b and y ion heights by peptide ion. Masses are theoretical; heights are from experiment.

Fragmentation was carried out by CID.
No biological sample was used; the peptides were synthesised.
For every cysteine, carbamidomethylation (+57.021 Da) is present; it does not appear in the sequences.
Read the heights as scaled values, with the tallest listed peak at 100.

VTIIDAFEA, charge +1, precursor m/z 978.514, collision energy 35
889.4666[100%] [b8]  760.4240[66%] [b7]  879.4458[60%] [y8]  613.3555[22%] [b6]  542.3184[9%] [b5]  665.3141[9%] [y6]  552.2300[6%] [y5]  778.3981[5%] [y7]  427.2915[3%] [b4]  437.2031[1%] [y4]

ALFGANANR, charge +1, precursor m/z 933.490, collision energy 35
645.3355[100%] [b7]  602.3005[89%] [y6]  749.3689[76%] [y7]  574.2984[49%] [b6]  759.3784[44%] [b8]  545.2791[42%] [y5]  360.1990[36%] [y3]  474.2419[35%] [y4]  460.2554[31%] [b5]  862.4530[24%] [y8]
389.2183[18%] [b4]  289.1619[15%] [y2]  332.1969[9%] [b3]

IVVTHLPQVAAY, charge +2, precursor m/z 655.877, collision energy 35
565.3400[100%] [b11++]  529.8215[38%] [b10++]  987.5986[26%] [b9]  1058.6357[14%] [b10]  551.2824[12%] [y5]  324.1554[7%] [y3]  494.3029[6%] [b9++]  888.5302[6%] [b8]  253.1183[5%] [y2]  423.2238[3%] [y4]
550.3348[3%] [b5]  663.4188[3%] [b6]  1098.5942[3%] [y10]  1129.6729[3%] [b11]  648.3351[2%] [y6]  761.4192[2%] [y7]  444.7687[1%] [b8++]  549.8007[1%] [y10++]  999.5258[1%] [y9]

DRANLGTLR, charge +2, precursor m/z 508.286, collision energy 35
450.7723[100%] [y8++]  744.4363[10%] [y7]  841.4526[7%] [b8]  446.2722[6%] [y4]  175.1190[4%] [y1]  559.3562[4%] [y5]  673.3992[4%] [y6]  728.3686[4%] [b7]  272.1353[2%] [b2]  457.2154[2%] [b4]
570.2994[2%] [b5]  627.3209[2%] [b6]  389.2507[1%] [y3]

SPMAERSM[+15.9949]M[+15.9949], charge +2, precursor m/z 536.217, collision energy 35
685.2643[100%] [y5]  756.3015[100%] [y6]  444.1746[85%] [y7++]  492.7010[66%] [y8++]  887.3420[55%] [y7]  387.1697[38%] [b4]  556.2218[34%] [y4]  906.3808[33%] [b8]  672.3134[26%] [b6]  400.1207[18%] [y3]
516.2123[17%] [b5]  316.1326[13%] [b3]  759.3454[13%] [b7]  185.0921[12%] [b2]  453.6940[12%] [b8++]  313.0887[10%] [y2]  166.0532[9%] [y1]  378.6544[2%] [y6++]  380.1763[1%] [b7++]

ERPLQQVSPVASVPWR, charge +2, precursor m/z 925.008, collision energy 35
860.4863[100%] [y15++]  1563.8641[35%] [y14]  1391.7642[28%] [b13]  998.5418[24%] [y9]  911.5098[19%] [y8]  851.4734[15%] [b7]  1097.6102[13%] [y10]  458.2510[11%] [y3]  1225.6688[9%] [y11]  1205.6637[7%] [b11]
1674.8962[7%] [b15]  557.3195[6%] [y4]  744.9121[6%] [b14++]  1292.6957[6%] [b12]  1353.7274[6%] [y12]  624.3464[4%] [b5]  644.3515[4%] [y5]  715.3886[4%] [y6]  752.4050[4%] [b6]  782.4357[4%] [y14++]
814.4570[4%] [y7]  938.5054[4%] [b8]  1134.6266[4%] [b10]  286.1510[2%] [b2]  469.7563[2%] [b8++]  549.3087[2%] [y10++]  646.8515[2%] [b12++]  696.3857[2%] [b13++]

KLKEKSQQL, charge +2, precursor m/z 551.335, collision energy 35
485.7876[100%] [b8++]  860.4836[33%] [y7]  487.2875[25%] [y8++]  973.5677[25%] [y8]  260.1605[22%] [y2]  370.2813[22%] [b3]  732.3887[22%] [y6]  421.7584[19%] [b7++]  842.5094[19%] [b7]  357.7291[17%] [b6++]
627.4188[17%] [b5]  242.1863[14%] [b2]  430.7455[14%] [y7++]  475.2511[8%] [y4]  499.3239[8%] [b4]  603.3461[8%] [y5]  714.4509[6%] [b6]

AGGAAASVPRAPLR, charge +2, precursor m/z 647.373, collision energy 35
1119.6270[100%] [b13]  709.4468[43%] [y6]  456.2929[41%] [y4]  838.4530[33%] [b10]  328.1616[29%] [b5]  385.2558[29%] [y3]  909.4901[27%] [b11]  583.3436[20%] [y12++]  257.1244[18%] [b4]  448.2773[18%] [y8++]
895.5472[18%] [y8]  519.3143[16%] [y10++]  399.1987[14%] [b6]  404.7612[12%] [y7++]  554.8329[10%] [y11++]  966.5844[10%] [y9]  483.7958[8%] [y9++]  611.8544[8%] [y13++]  808.5152[8%] [y7]  486.2307[6%] [b7]
612.3940[6%] [y5]  1037.6215[6%] [y10]  585.2991[4%] [b8]  186.0873[2%] [b3]  455.2487[2%] [b11++]

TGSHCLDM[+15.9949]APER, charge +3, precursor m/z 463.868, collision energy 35
401.2143[100%] [y3]  472.2514[55%] [y4]  495.1944[29%] [b9++]  386.1581[24%] [b7++]  616.2634[22%] [y10++]  619.2868[21%] [y5]  310.1471[18%] [y5++]  644.7741[16%] [y11++]  771.3090[14%] [b7]  201.1108[13%] [y3++]
367.6605[11%] [y6++]  175.1190[8%] [y1]  424.2025[8%] [y7++]  656.2820[8%] [b6]  734.3138[8%] [y6]  543.1980[7%] [b5]  572.7473[7%] [y9++]  608.2421[7%] [b11++]  304.1616[5%] [y2]  383.1674[5%] [b4]
504.2179[5%] [y8++]  236.6293[4%] [y4++]  328.6447[4%] [b6++]  159.0764[3%] [b2]  989.3815[3%] [b9]  246.1084[2%] [b3]  272.1026[2%] [b5++]  918.3444[2%] [b8]

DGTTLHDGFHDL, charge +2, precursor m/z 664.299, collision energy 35
598.7520[100%] [b11++]  606.7858[64%] [y11++]  541.2385[44%] [b10++]  840.3635[40%] [y7]  527.7513[28%] [y9++]  588.2776[19%] [y5]  944.4108[18%] [b9]  703.3046[15%] [y6]  625.2940[14%] [b6]  740.3210[14%] [b7]
953.4476[11%] [y8]  384.1878[10%] [y3]  531.2562[10%] [y4]  578.2751[10%] [y10++]  1081.4697[6%] [b10]  1054.4952[5%] [y9]  477.2274[3%] [y8++]  488.2351[3%] [b5]  247.1288[2%] [y2]  420.6854[2%] [y7++]
797.3424[2%] [b8]  274.1034[1%] [b3]  313.1506[1%] [b6++]

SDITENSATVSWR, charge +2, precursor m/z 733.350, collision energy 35
448.2303[100%] [y3]  648.3464[35%] [y5]  1018.4688[32%] [b10]  920.4584[30%] [y8]  547.2987[28%] [y4]  1150.5487[23%] [y10]  719.3835[21%] [y6]  806.4155[19%] [y7]  632.3200[15%] [y11++]  1049.5011[14%] [y9]
361.1983[13%] [y2]  660.2835[12%] [b6]  919.4003[12%] [b9]  546.2406[9%] [b5]  818.3527[8%] [b8]  575.7780[7%] [y10++]  1105.5007[7%] [b11]  417.1980[6%] [b4]  747.3156[4%] [b7]  316.1503[3%] [b3]
525.2542[3%] [y9++]  689.8335[2%] [y12++]  1291.5801[2%] [b12]

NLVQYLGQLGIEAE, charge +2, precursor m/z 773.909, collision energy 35
816.4098[100%] [y8]  731.4086[93%] [b6]  1199.6783[37%] [b11]  1029.5728[35%] [b9]  1092.5571[35%] [y10]  916.4887[32%] [b8]  631.3297[30%] [y6]  1328.7208[29%] [b12]  929.4938[24%] [y9]  618.3246[20%] [b5]
759.3883[20%] [y7]  1220.6157[16%] [y11]  518.2457[15%] [y5]  327.2027[13%] [b3]  348.1401[12%] [y3]  1086.5942[11%] [b10]  455.2613[10%] [b4]  1399.7579[5%] [b13]  788.4301[4%] [b7]  461.2242[3%] [y4]
219.0975[2%] [y2]  228.1343[2%] [b2]

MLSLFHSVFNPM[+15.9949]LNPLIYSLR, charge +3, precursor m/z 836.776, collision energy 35
666.8708[100%] [y11++]  861.5193[90%] [y7]  1176.5870[88%] [b10]  824.4047[65%] [b14++]  767.3832[54%] [b13++]  975.5622[50%] [y8]  538.2984[41%] [y4]  723.8923[33%] [y12++]  986.0152[32%] [b17++]  816.4073[26%] [b7]
1088.6462[26%] [y9]  710.8412[25%] [b12++]  431.2633[21%] [y7++]  1067.5469[21%] [b18++]  651.3824[20%] [y5]  1062.5441[20%] [b9]  1132.5984[18%] [y19++]  764.4665[14%] [y6]  797.4265[12%] [y13++]  929.4731[12%] [b16++]
915.4757[11%] [b8]  375.2350[10%] [y3]  637.3235[10%] [b11++]  959.0062[10%] [y16++]  531.7757[7%] [b9++]  1032.5404[7%] [y17++]  1167.6049[7%] [b20++]  1332.7344[7%] [y11]  488.2847[6%] [y8++]  729.3752[5%] [b6]
1111.0629[5%] [b19++]  588.7972[4%] [b10++]  872.9311[4%] [b15++]  1235.6816[4%] [y10]  1420.6752[4%] [b12]  1647.8021[4%] [b14]  245.1318[3%] [b2]  382.7369[3%] [y6++]  445.2479[3%] [b4]  592.3163[3%] [b5]
618.3445[3%] [y10++]  890.4767[3%] [y15++]  288.2030[2%] [y2]  326.1949[2%] [y5++]  365.1913[2%] [b6++]  458.2415[2%] [b8++]  544.8268[2%] [y9++]  846.9608[2%] [y14++]  1189.1405[2%] [y20++]  1446.7773[2%] [y12]
1533.7593[2%] [b13]  332.1638[1%] [b3]